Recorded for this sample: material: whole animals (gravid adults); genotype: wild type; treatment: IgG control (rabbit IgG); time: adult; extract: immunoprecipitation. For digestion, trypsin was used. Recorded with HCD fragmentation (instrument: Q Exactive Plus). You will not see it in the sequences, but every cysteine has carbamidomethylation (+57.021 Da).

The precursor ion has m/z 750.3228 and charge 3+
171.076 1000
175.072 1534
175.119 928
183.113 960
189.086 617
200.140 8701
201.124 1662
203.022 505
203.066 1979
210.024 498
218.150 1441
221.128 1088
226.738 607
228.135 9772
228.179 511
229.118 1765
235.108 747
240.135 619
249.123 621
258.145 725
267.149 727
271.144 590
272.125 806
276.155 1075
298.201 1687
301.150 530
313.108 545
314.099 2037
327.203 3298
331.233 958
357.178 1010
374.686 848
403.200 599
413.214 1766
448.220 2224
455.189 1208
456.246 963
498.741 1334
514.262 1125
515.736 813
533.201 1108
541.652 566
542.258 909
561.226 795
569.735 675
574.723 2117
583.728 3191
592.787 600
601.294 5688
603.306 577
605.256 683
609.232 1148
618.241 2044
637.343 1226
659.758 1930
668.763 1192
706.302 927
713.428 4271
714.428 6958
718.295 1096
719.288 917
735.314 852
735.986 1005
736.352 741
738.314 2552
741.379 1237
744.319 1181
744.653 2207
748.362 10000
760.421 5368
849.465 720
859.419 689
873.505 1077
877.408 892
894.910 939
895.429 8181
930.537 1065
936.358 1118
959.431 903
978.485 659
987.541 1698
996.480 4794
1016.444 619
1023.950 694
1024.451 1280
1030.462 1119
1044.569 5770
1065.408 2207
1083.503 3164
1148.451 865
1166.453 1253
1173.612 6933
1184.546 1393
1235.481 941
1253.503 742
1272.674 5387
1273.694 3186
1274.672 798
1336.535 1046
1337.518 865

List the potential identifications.
DSEEKEW[Dioxidation]ETSTFFSTHEK
Confidence: 90%
Other possibilities: -

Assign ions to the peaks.
- 171.08: int(TS-H2O)
- 175.07: a2
- 189.09: int(TS)
- 203.07: b2
- 235.11: int(FS)
- 249.12: y4-NH3++
- 258.15: y2-H2O
- 276.16: y2
- 301.15: y5++
- 314.10: b3-H2O
- 374.69: y6++
- 413.21: y3
- 448.22: y7++
- 455.19: int(STHE)
- 498.74: y8++
- 514.26: y4
- 533.20: b8++
- 542.26: y9++
- 574.72: b9-H2O++
- 583.73: b9++
- 592.79: y10++
- 601.29: y5
- 605.26: int(EKEW[Dioxidation])
- 618.24: b10-H2O++
- 668.76: b11-H2O++
- 718.30: b6
- 744.32: prec-H2O+++
- 744.65: prec-NH3+++
- 748.36: y6
- 894.91: y14++
- 895.43: y7
- 936.36: b7
- 959.43: y15++
- 996.48: y8
- 1023.95: y16++
- 1024.45: y16++ isotope
- 1065.41: b8
- 1083.50: y9
- 1148.45: b9-H2O
- 1166.45: b9
- 1184.55: y10
- 1235.48: b10-H2O
- 1336.54: b11-H2O
- 1337.52: b11-NH3

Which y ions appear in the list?
y2, y3, y4, y5, y6, y7, y8, y9, y10, y14, y15 and y16.

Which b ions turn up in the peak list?
b2, b6, b7, b8 and b9.

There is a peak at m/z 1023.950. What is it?
For m/z 1023.950, the assignment is y16++: the last 16 residues (EEKEWETSTFFSTHEK), charge 2+.

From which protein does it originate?
Uncharacterized protein (WBGene00277695, A0A2A6BJQ7, Pristionchus pacificus), residues 172 to 189.